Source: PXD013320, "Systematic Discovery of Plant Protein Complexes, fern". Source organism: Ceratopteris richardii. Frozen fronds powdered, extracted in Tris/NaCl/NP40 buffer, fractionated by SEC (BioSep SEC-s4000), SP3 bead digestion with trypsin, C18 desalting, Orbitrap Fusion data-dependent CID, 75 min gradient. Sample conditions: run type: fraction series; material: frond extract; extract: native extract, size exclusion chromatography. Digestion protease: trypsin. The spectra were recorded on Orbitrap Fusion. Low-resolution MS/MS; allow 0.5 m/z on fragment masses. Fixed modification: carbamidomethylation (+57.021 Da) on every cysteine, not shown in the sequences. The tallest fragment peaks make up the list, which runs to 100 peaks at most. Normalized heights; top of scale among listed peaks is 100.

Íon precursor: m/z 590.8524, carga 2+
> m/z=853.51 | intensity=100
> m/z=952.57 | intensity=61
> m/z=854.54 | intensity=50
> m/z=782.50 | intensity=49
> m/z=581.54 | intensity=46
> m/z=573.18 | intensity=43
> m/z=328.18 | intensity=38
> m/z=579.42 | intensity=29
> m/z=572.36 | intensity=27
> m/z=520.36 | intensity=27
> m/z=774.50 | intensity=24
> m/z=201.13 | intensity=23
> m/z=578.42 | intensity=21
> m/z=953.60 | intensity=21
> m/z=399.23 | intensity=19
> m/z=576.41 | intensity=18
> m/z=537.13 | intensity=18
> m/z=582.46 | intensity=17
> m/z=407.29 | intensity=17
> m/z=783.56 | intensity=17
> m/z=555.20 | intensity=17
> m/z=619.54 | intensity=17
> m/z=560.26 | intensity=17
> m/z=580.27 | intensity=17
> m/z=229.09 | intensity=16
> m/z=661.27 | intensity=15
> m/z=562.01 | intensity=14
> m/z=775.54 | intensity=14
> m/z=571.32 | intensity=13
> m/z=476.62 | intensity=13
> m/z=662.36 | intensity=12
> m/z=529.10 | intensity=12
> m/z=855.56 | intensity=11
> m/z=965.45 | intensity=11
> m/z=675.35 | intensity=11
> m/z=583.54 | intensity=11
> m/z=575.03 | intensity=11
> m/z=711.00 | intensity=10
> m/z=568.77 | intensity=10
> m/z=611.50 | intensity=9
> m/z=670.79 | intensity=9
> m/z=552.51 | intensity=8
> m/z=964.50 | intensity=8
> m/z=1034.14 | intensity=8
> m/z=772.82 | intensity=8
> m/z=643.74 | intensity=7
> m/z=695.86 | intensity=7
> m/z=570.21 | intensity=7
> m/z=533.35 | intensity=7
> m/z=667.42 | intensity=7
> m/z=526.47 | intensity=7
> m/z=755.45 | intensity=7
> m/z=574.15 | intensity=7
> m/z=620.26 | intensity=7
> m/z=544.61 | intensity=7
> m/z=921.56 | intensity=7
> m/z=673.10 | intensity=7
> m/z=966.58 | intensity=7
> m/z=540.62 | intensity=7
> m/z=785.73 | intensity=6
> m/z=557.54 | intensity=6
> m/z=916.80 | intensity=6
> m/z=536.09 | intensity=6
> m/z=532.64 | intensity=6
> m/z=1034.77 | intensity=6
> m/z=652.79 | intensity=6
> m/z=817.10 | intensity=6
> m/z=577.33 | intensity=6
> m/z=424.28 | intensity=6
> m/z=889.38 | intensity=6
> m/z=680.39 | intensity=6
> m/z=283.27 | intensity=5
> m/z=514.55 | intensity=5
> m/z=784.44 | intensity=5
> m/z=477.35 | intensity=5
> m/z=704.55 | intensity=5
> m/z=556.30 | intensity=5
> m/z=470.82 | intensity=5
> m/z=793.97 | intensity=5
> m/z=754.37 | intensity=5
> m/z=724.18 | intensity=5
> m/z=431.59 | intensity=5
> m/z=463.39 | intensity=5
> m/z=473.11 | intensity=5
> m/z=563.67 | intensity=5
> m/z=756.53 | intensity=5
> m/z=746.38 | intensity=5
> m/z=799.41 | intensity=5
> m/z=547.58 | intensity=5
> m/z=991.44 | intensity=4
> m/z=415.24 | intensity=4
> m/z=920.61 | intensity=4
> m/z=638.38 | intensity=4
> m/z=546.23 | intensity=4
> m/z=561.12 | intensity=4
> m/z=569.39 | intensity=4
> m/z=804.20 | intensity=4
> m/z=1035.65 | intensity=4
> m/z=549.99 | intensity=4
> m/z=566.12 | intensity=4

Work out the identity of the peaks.
407.29 → y_3
520.36 → y_4
619.54 → y_5
782.50 → y_6
853.51 → y_7
952.57 → y_8
229.09 → b_2
328.18 → b_3
399.23 → b_4
661.27 → b_6
774.50 → b_7
921.56 → b_8
201.13 → a_2
581.54 → precursor-H2O++
775.54 → b_7 M+1
783.56 → y_6 M+1
854.54 → y_7 M+1
953.60 → y_8 M+1

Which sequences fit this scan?
#1 DLVAYVIFIK [99%]

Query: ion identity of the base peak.
That peak, m/z 853.51, is y_7: the last 7 residues (AYVIFIK), charge 1+.

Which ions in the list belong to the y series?
y3, y4, y5, y6, y7 and y8.

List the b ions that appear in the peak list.
b2, b3, b4, b6, b7 and b8.